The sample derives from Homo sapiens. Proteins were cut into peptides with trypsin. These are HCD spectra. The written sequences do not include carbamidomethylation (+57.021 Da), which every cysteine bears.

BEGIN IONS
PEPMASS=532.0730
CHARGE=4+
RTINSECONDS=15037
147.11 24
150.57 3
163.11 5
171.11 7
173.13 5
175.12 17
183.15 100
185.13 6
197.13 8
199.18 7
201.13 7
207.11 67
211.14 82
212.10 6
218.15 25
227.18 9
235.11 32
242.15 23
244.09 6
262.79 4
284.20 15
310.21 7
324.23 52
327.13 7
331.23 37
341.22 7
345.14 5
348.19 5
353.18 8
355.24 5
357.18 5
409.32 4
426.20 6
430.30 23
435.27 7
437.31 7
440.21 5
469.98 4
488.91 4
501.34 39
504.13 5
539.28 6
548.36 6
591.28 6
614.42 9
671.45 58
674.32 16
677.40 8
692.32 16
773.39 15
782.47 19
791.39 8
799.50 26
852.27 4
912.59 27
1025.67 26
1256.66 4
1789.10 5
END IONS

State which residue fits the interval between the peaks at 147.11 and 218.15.
A residue mass of 71.04, that of alanine (A), matches the observed gap of 71.04.

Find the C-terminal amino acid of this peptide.
Lysine, symbol K.

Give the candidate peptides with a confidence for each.
AYLDQTVVPILLQGLAVLAK, secure

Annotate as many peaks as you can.
ion	m/z
y1	147.11
internal-GL	171.11
internal-PI-CO	183.15
internal-LA	185.13
internal-VP	197.13
internal-IL-CO	199.18
y2-NH3	201.13
a2	207.11
internal-PI	211.14
y2	218.15
internal-IL	227.18
b2	235.11
internal-LQ	242.15
internal-DQ	244.09
internal-LAV	284.20
internal-VPI	310.21
internal-PIL	324.23
internal-DQT-H2O	327.13
y3	331.23
internal-GLAV	341.22
internal-DQT	345.14
b3	348.19
internal-LLQ	355.24
internal-LDQ	357.18
y4	430.30
internal-PILL	437.31
y5	501.34
b5	591.28
y6	614.42
y7	671.45
b6-H2O	674.32
b6	692.32
b7-H2O	773.39
y8-NH3	782.47
b7	791.39
y8	799.50
y9	912.59
y10	1025.67

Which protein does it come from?
Protein dpy-30 homolog (DPY30, Q9C005), residues 55 to 74.

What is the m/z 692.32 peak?
m/z 692.32 is due to b6, that is, the first 6 residues (AYLDQT), charge 1+.

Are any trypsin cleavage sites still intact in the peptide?
There are none.